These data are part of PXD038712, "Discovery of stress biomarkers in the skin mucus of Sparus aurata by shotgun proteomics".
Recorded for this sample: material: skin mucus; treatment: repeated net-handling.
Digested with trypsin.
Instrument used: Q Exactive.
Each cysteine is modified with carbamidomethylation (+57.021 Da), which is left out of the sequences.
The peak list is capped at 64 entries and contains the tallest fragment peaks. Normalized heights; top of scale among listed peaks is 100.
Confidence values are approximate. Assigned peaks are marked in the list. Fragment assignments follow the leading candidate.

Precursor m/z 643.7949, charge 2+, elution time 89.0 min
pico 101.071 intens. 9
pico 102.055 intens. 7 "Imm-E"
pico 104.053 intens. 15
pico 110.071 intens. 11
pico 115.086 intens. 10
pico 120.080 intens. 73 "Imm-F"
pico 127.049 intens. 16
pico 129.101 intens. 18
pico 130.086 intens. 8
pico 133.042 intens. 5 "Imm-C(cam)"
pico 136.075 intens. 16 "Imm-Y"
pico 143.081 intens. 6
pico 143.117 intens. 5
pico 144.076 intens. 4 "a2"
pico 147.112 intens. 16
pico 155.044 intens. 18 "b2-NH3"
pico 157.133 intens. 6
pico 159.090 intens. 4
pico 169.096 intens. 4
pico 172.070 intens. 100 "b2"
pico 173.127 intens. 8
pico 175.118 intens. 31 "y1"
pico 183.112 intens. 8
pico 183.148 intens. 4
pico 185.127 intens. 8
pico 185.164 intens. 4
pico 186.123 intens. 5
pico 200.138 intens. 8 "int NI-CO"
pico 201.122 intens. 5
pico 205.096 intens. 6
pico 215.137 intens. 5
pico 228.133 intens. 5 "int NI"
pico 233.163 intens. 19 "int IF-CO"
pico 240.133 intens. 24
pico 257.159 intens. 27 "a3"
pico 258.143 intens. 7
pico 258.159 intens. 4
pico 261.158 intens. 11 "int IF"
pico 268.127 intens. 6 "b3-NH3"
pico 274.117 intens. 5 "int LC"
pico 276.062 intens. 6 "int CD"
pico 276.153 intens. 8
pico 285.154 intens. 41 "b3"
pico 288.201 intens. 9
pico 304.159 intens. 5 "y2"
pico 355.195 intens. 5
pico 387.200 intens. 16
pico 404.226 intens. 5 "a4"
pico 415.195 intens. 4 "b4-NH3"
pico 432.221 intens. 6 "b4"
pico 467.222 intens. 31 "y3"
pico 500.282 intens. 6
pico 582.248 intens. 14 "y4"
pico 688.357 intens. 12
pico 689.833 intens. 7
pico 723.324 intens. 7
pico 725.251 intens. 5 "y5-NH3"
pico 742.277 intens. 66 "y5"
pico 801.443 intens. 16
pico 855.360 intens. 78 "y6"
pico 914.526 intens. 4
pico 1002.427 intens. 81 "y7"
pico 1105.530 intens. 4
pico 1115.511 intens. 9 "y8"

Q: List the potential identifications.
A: GNIFLCDYER
ID confidence: 0.99

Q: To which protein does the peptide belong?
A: Uncharacterized protein (LOC115573999, A0A671WVG5), residues 307 to 316.

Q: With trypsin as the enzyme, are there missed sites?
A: No missed cleavages.

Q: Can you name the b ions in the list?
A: b2, b3 and b4.